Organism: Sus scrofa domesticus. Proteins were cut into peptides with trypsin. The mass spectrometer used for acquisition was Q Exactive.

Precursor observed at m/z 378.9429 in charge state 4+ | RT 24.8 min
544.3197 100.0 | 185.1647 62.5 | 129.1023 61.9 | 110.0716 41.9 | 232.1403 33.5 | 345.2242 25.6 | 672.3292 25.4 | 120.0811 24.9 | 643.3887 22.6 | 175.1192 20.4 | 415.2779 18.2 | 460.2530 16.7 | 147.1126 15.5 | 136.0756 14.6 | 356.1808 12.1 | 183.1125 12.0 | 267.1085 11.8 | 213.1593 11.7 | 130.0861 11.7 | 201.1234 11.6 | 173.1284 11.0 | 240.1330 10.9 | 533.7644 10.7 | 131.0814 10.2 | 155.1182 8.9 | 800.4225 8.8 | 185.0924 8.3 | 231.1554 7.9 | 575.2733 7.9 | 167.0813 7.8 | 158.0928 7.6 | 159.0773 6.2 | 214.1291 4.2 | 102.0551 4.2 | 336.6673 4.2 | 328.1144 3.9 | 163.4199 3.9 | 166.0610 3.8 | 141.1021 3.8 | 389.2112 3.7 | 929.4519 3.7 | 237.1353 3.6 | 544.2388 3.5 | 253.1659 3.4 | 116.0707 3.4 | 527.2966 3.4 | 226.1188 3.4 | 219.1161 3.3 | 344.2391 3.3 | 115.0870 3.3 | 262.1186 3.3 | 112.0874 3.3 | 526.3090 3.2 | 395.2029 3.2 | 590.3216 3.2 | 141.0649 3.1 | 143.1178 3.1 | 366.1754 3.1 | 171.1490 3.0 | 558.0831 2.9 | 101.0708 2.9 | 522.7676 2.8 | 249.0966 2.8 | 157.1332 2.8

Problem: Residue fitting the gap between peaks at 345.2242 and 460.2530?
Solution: The peaks are 115.0288 apart, matching aspartate (D) with residue mass 115.0269.

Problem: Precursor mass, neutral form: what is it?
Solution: 1511.742 Da, which is the difference m/z − 1.00728 multiplied by 4.

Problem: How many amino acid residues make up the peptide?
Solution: It contains 13 residues.

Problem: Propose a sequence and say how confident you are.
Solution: TM(ox)VVHEKPDDLGR (fairly high, 95%) / TVM(ox)VHEKPDDLGR (very low, 5%)

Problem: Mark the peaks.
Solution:
mz,ion
175.1192,y1
232.1403,y2
345.2242,y3
460.2530,y4
575.2733,y5
672.3292,y6
336.6673,y6²⁺
800.4225,y7
929.4519,y8
533.7644,y9²⁺
356.1808,y9³⁺
389.2112,y10³⁺
158.0928,y1-NH3
214.1291,y2-H2O
185.0924,b2-CH4SO
328.1144,internal PDD
366.1754,internal VHE
395.2029,internal HEK
102.0551,E immonium
110.0716,H immonium
112.0874,R-NH3 immonium